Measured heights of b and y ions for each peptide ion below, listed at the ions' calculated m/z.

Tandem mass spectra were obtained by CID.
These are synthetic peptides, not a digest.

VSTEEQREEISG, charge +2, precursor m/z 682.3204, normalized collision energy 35
(276.155 : 4) y3,
(405.198 : 1) y4,
(417.198 : 2) b4,
(480.225 : 2) b8^2+,
(534.241 : 7) y5,
(544.746 : 42) b9^2+,
(546.241 : 2) b5,
(589.270 : 11) y10^2+,
(601.288 : 100) b10^2+,
(632.786 : 4) y11^2+,
(644.804 : 40) b11^2+,
(674.299 : 2) b6,
(690.342 : 6) y6,
(818.400 : 6) y7,
(830.400 : 4) b7,
(947.443 : 7) y8,
(959.443 : 5) b8,
(1076.485 : 2) y9,
(1088.485 : 34) b9,
(1177.533 : 2) y10,
(1201.570 : 19) b10

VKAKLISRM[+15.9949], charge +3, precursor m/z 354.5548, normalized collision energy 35
(166.053 : 3) y1,
(214.155 : 1) b4^2+,
(228.171 : 11) b2,
(261.639 : 13) y4^2+,
(270.697 : 7) b5^2+,
(299.208 : 2) b3,
(318.181 : 8) y5^2+,
(322.154 : 10) y2,
(327.239 : 24) b6^2+,
(382.228 : 2) y6^2+,
(409.186 : 49) y3,
(417.747 : 100) y7^2+,
(427.303 : 10) b4,
(448.806 : 5) b8^2+,
(481.794 : 65) y8^2+,
(522.270 : 17) y4,
(540.387 : 4) b5,
(635.354 : 13) y5

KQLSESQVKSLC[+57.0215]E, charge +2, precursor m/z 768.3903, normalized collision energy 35
(257.161 : 1) b2,
(308.091 : 14) y2,
(337.179 : 1) b6^2+,
(370.245 : 3) b3,
(421.175 : 3) y3,
(457.277 : 3) b4,
(508.207 : 4) y4,
(514.790 : 1) b9^2+,
(540.255 : 2) y9^2+,
(558.306 : 3) b10^2+,
(583.772 : 1) y10^2+,
(586.320 : 6) b5,
(614.848 : 11) b11^2+,
(636.302 : 20) y5,
(673.352 : 5) b6,
(694.864 : 100) b12^2+,
(704.343 : 70) y12^2+,
(735.371 : 9) y6,
(801.410 : 5) b7,
(863.429 : 2) y7,
(900.479 : 24) b8,
(950.461 : 13) y8,
(1028.573 : 18) b9,
(1079.504 : 6) y9,
(1115.605 : 3) b10,
(1166.536 : 13) y10,
(1228.690 : 14) b11,
(1279.620 : 12) y11,
(1407.678 : 8) y12